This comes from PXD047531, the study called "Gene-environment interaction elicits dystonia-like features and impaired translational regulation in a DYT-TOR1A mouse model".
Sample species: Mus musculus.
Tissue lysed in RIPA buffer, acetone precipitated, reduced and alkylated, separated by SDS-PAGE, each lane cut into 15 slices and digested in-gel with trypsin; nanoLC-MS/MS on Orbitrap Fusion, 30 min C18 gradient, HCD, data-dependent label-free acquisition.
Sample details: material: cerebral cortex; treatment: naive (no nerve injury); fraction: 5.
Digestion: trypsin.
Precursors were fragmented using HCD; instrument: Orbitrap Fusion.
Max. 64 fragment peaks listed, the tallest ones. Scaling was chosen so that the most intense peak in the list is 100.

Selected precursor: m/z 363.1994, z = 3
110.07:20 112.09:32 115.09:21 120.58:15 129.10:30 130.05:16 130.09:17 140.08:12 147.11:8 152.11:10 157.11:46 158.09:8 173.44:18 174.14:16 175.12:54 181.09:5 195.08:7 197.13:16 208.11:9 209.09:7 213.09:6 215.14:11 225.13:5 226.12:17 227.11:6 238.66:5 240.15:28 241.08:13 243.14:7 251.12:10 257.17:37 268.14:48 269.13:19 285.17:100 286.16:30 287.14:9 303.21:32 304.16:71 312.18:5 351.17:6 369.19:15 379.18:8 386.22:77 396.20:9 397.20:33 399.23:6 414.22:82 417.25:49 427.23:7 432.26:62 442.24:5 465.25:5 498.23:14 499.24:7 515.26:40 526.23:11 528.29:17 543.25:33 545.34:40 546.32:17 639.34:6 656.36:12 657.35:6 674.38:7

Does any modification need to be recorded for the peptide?
No, nothing to report.

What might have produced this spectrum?
- RQEELERK | firm

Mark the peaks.
  112.09 R-NH3 immonium
  129.10 y1-H2O
  130.09 y1-NH3
  147.11 y1
  152.11 y2²⁺
  243.14 EL internal
  257.17 a2
  268.14 b2-NH3
  285.17 b2
  303.21 y2
  386.22 a3
  396.20 b3-H2O
  414.22 b3
  432.26 y3
  515.26 a4
  526.23 b4-NH3
  543.25 b4
  545.34 y4
  674.38 y5

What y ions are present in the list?
y1, y2, y3, y4 and y5.

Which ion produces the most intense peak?
Peak at m/z 285.17, assigned b2: the first 2 residues (RQ), charge 1+.

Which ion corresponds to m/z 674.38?
The signal at m/z 674.38 is annotated y5: the last 5 residues (ELERK), charge 1+.